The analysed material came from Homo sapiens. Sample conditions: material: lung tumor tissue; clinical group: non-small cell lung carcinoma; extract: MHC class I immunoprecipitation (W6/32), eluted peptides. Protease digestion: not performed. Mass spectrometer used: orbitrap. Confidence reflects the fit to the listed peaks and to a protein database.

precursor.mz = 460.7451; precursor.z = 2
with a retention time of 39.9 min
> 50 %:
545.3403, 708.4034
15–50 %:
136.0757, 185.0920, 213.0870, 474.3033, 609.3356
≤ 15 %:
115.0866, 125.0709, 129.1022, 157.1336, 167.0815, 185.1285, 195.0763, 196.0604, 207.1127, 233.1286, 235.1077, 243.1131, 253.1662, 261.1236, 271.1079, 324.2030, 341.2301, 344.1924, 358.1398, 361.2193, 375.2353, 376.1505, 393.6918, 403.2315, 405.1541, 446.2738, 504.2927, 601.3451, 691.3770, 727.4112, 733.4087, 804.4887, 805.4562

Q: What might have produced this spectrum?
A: DPYALRSV (confidence 99%)

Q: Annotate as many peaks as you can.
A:
  708.4034 y6
  545.3403 y5
  136.0757 imm Y
  185.0920 a2
  474.3033 y4
  213.0870 b2
  233.1286 PY-CO internal
  344.1924 y3-NH3
  361.2193 y3
  235.1077 YA internal
  393.6918 b7-NH3²⁺
  376.1505 b3
  195.0763 b2-H2O
  341.2301 ALR internal
  207.1127 YA-CO internal
  504.2927 YALR internal
  261.1236 PY internal
  185.1285 AL internal
  358.1398 b3-H2O
  805.4562 y7
  403.2315 y7²⁺
  691.3770 y6-NH3
  601.3451 PYALR internal
  157.1336 AL-CO internal

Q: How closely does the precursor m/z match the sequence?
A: Against the calculated m/z of 460.7454, the error is -0.7 ppm.

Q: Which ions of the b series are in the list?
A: b2 and b3.